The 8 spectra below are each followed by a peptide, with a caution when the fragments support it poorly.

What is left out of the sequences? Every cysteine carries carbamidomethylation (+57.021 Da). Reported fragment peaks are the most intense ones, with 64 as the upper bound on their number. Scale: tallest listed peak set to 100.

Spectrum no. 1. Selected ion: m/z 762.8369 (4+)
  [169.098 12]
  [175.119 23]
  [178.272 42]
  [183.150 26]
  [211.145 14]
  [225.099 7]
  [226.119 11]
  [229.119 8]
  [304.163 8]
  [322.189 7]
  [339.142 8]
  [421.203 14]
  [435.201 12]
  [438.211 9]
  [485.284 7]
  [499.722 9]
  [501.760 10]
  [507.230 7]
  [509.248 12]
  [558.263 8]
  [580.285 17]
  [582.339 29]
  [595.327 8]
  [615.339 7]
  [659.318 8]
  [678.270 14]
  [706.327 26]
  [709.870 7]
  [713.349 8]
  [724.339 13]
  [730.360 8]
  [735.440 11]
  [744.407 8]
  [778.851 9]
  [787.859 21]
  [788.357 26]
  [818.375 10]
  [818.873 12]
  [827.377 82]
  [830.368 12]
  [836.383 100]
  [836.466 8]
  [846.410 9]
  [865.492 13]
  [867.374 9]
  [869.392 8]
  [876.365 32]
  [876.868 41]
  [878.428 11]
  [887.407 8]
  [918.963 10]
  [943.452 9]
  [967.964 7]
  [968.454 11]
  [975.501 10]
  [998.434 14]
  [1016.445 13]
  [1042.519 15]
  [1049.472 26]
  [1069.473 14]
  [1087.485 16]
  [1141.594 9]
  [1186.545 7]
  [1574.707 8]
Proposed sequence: SHNVAAGSYEAPLPPGS[+79.9663]FHGDFAYGTYR, 0.98
Identified fragments: 169.098 -> internal-AP; 175.119 -> y1; 183.150 -> internal-PL-CO; 211.145 -> internal-PL; 225.099 -> b2; 339.142 -> b3; 435.201 -> b9-H2O 2+; 438.211 -> b4; 499.722 -> b10-H2O 2+; 509.248 -> b5; 580.285 -> b6; 659.318 -> y5; 706.327 -> b8-H2O; 724.339 -> b8; 730.360 -> y6; 778.851 -> y14-H3PO4 2+; 827.377 -> y15-H3PO4 2+; 869.392 -> b9-H2O; 876.365 -> y15 2+; 876.868 -> y15 2+ M+1; 887.407 -> b9; 967.964 -> y18-H3PO4 2+; 968.454 -> y18-H3PO4 2+ M+1; 998.434 -> b10-H2O; 1016.445 -> b10; 1049.472 -> y9; 1069.473 -> b11-H2O; 1087.485 -> b11

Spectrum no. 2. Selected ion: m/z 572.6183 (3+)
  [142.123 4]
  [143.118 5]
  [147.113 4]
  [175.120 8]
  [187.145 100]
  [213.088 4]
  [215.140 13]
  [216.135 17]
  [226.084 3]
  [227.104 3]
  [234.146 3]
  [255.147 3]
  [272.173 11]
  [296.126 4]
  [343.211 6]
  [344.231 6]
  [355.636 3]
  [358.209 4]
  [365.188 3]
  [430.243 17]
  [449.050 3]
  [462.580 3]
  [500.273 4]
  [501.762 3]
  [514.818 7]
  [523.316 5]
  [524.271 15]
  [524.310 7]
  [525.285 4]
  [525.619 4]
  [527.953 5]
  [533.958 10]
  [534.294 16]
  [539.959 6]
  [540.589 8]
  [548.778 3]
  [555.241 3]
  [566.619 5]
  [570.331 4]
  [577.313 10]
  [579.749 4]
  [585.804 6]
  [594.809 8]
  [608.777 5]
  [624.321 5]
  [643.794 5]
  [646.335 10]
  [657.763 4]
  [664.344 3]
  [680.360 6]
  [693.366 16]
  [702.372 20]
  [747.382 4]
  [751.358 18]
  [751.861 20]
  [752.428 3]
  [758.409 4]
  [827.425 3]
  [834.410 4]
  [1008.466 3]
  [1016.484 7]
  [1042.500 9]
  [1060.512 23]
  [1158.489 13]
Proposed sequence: TISKKPESTS[+79.9663]FSAPR, 0.40; alternatively TISKKPES[+79.9663]TSFSAPR, 0.30; alternatively TISKKPEST[+79.9663]SFSAPR, 0.25
Identified fragments, taking the likeliest candidate: 175.120 -> y1; 187.145 -> a2; 215.140 -> b2; 216.135 -> internal-SK; 227.104 -> internal-PE; 255.147 -> y2-NH3; 272.173 -> y2; 343.211 -> y3; 344.231 -> internal-SKK; 430.243 -> y4; 539.959 -> precursor-H3PO4 3+; 566.619 -> precursor-H2O 3+; 577.313 -> y5; 579.749 -> y10 2+; 646.335 -> y6-H3PO4; 702.372 -> y13-H3PO4 2+; 747.382 -> y7-H3PO4; 751.358 -> y13 2+; 751.861 -> y13 2+ M+1; 834.410 -> y8-H3PO4; 1060.512 -> y10-H3PO4; 1158.489 -> y10

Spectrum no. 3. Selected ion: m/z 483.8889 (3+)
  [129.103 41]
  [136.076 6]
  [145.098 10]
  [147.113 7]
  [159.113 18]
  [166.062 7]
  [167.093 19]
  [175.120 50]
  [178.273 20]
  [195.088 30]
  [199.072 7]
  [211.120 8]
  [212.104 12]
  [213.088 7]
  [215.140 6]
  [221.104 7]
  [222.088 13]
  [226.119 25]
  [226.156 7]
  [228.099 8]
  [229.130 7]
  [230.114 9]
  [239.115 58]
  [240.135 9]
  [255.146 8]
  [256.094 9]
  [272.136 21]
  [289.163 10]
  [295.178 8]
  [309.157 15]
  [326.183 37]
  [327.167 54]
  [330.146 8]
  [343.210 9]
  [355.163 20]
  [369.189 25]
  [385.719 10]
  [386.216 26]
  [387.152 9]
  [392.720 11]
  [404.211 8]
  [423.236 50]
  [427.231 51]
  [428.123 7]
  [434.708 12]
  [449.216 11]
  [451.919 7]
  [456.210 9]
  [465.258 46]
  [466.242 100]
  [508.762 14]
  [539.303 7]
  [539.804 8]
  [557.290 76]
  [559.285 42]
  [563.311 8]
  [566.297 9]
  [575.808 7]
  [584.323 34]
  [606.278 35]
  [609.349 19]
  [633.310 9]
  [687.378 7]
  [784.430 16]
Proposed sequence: THPYS[+79.9663]PKSEAPR, 0.99
Identified fragments: 136.076 -> immonium Y; 175.120 -> y1; 211.120 -> a2; 221.104 -> b2-H2O; 239.115 -> b2; 255.146 -> y2-NH3; 326.183 -> y3-NH3; 343.210 -> y3; 392.720 -> y7 2+; 427.231 -> y8-H3PO4 2+; 428.123 -> internal-PYS[+79.9663]; 508.762 -> y9-H3PO4 2+; 557.290 -> y10-H3PO4 2+; 559.285 -> y5; 606.278 -> y10 2+; 687.378 -> y6; 784.430 -> y7

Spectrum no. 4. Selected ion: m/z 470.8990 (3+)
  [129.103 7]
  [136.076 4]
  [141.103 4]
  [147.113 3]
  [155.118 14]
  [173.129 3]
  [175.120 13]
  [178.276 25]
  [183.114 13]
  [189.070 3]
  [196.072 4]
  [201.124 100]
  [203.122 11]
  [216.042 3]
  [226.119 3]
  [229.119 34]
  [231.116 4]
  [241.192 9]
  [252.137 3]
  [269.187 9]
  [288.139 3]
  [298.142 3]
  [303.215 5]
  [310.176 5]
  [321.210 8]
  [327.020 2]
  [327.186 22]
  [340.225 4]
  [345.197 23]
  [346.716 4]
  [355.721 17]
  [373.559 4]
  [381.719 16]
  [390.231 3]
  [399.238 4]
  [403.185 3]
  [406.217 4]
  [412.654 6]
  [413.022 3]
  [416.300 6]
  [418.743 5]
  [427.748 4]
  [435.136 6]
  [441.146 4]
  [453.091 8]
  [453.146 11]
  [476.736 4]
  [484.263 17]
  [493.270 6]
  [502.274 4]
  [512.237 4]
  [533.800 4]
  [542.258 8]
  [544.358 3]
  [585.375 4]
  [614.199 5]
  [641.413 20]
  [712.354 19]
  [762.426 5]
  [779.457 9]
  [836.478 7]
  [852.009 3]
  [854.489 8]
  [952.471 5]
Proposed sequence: DLVMGSS[+79.9663]PQLKR, 0.95
Identified fragments: 175.120 -> y1; 189.070 -> internal-MG; 201.124 -> a2; 203.122 -> internal-VM-CO; 226.119 -> internal-PQ; 229.119 -> b2; 231.116 -> internal-VM; 288.139 -> internal-VMG; 303.215 -> y2; 310.176 -> b3-H2O; 321.210 -> y5 2+; 355.721 -> y6-H3PO4 2+; 399.238 -> y7-H3PO4 2+; 416.300 -> y3; 427.748 -> y8-H3PO4 2+; 476.736 -> y8 2+; 493.270 -> y9-H3PO4 2+; 542.258 -> y9 2+; 544.358 -> y4; 641.413 -> y5; 854.489 -> y8-H3PO4; 952.471 -> y8

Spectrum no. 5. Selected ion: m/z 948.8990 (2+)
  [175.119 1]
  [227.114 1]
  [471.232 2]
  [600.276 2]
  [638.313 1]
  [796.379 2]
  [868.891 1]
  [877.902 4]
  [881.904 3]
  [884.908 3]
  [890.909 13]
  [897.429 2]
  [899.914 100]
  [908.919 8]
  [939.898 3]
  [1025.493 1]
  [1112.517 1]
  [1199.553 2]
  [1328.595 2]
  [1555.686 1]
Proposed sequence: SRTGS[+79.9663]ESSQTGTSTTSSR, 0.60; alternatively SRT[+79.9663]GSESSQTGTSTTSSR, 0.30; alternatively S[+79.9663]RTGSESSQTGTSTTSSR, 0.05
Identified fragments, taking the likeliest candidate: 175.119 -> y1; 227.114 -> b2-NH3; 471.232 -> b5-H3PO4; 600.276 -> y12 2+; 638.313 -> y6; 796.379 -> y8; 897.429 -> y9; 899.914 -> precursor-H3PO4 2+; 939.898 -> precursor-H2O 2+; 1025.493 -> y10; 1112.517 -> y11; 1199.553 -> y12; 1328.595 -> y13; 1555.686 -> y16-H3PO4

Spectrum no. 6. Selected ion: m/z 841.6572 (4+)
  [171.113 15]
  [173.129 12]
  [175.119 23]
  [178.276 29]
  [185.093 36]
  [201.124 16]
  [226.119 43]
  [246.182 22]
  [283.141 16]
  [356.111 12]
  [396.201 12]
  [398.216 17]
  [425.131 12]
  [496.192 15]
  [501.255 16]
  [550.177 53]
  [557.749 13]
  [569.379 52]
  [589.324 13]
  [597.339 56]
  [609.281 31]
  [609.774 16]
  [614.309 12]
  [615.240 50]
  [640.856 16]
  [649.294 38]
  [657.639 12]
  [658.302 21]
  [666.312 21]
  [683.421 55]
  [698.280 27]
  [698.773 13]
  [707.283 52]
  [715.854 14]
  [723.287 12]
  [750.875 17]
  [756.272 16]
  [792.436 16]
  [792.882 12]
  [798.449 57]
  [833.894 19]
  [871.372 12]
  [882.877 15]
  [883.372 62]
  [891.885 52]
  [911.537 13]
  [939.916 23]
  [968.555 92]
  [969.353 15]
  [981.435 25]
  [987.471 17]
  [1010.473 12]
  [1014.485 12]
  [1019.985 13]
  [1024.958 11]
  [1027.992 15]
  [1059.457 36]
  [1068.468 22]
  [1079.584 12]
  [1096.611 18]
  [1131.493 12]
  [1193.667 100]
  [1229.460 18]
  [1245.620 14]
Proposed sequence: unidentified

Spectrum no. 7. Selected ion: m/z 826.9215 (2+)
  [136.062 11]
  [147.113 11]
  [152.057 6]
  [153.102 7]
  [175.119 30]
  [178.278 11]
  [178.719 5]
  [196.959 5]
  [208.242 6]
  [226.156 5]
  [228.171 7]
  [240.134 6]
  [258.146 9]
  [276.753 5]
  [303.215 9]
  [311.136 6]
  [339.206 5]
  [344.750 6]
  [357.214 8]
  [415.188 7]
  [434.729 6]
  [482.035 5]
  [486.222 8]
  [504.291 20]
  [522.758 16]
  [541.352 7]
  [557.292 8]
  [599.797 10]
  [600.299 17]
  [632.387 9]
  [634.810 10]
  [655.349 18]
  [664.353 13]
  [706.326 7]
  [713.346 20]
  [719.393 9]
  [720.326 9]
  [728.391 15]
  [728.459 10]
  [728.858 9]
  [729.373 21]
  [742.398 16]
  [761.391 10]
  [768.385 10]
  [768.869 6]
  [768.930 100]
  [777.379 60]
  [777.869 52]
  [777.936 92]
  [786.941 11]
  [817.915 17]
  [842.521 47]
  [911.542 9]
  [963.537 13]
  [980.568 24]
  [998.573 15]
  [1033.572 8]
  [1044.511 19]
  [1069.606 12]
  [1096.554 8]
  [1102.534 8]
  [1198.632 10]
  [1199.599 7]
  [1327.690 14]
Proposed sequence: VKEEASS[+79.9663]PLKSNKR, 0.95
Identified fragments: 175.119 -> y1; 228.171 -> b2; 240.134 -> internal-KE-H2O; 258.146 -> internal-KE; 303.215 -> y2; 339.206 -> b3-H2O; 357.214 -> b3; 504.291 -> y4; 557.292 -> b5; 632.387 -> y5; 664.353 -> y12-H3PO4 2+; 713.346 -> y12 2+; 768.385 -> y13-H2O 2+; 768.869 -> y13-NH3 2+; 777.936 -> precursor-H3PO4 2+; 817.915 -> precursor-H2O 2+; 842.521 -> y7; 911.542 -> y8-H3PO4; 998.573 -> y9-H3PO4; 1069.606 -> y10-H3PO4; 1096.554 -> y9; 1327.690 -> y12-H3PO4

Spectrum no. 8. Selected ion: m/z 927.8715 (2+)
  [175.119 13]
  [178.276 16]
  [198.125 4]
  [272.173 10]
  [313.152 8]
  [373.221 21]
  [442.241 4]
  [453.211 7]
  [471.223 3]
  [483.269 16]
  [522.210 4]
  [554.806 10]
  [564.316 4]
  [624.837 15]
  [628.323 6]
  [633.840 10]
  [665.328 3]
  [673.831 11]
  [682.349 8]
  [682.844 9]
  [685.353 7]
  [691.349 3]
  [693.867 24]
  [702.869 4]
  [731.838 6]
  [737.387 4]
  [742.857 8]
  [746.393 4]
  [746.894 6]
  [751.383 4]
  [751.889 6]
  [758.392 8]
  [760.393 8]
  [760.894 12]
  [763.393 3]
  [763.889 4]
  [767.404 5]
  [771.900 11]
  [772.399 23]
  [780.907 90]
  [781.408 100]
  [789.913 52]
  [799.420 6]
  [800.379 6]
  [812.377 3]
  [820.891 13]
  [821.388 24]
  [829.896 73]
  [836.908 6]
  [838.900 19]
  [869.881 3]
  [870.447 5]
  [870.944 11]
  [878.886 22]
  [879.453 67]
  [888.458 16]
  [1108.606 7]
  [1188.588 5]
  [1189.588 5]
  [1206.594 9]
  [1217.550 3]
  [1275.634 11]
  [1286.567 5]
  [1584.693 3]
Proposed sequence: S[+79.9663]KDAS[+79.9663]PINRWS[+79.9663]PTR, 0.98
Identified fragments: 175.119 -> y1; 198.125 -> b2-H3PO4; 313.152 -> b3-H3PO4; 373.221 -> y3; 442.241 -> y4-H3PO4; 522.210 -> y4-H2O; 554.806 -> y9-H3PO4 2+; 628.323 -> y5-H3PO4; 673.831 -> y11-H3PO4 2+; 878.886 -> precursor-H3PO4 2+; 1108.606 -> y9-H3PO4; 1188.588 -> y9-H2O; 1189.588 -> y9-NH3; 1206.594 -> y9; 1217.550 -> b10-H3PO4; 1275.634 -> y10-H3PO4

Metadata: Species listed for the study: Saccharomyces cerevisiae and Homo sapiens. MS instrument: Orbitrap Fusion Lumos.